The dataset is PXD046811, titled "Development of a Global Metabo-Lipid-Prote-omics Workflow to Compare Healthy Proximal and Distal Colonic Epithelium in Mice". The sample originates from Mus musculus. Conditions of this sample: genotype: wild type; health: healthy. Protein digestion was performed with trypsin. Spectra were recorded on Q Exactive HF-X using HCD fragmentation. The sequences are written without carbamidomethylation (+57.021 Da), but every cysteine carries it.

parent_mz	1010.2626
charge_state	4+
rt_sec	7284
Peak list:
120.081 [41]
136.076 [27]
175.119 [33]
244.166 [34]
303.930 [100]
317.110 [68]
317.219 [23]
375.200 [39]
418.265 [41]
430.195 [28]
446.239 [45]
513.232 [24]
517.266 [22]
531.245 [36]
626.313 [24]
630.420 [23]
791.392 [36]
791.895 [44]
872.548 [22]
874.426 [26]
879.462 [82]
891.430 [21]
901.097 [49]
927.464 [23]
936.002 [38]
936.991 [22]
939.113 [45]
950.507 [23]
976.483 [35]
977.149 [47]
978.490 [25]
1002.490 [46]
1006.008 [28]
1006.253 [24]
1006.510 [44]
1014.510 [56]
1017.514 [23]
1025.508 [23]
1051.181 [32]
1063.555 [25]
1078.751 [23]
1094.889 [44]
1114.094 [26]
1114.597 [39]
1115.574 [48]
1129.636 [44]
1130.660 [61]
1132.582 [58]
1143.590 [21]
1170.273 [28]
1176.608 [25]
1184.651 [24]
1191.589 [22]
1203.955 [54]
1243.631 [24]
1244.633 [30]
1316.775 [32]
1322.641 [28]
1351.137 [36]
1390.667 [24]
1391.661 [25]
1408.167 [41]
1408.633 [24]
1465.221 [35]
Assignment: DFHPVPSIIGINNDEYGWILPTIM(+15.99)DPAQKIEEITR - 60% / something else - 40%
Precursor neutral mass: 4037.021 Da
Peak identities:
y15++ 879.46
p-NH3++++ M+2 1006.51
imm F 120.08
y19++ M+1 1114.60
y16++ 936.00
y1+ 175.12
p-NH3++++ 1006.01
imm Y 136.08
y19++ 1114.09
b10+ 1063.56
p-NH3++++ M+1 1006.25
y10+ 1184.65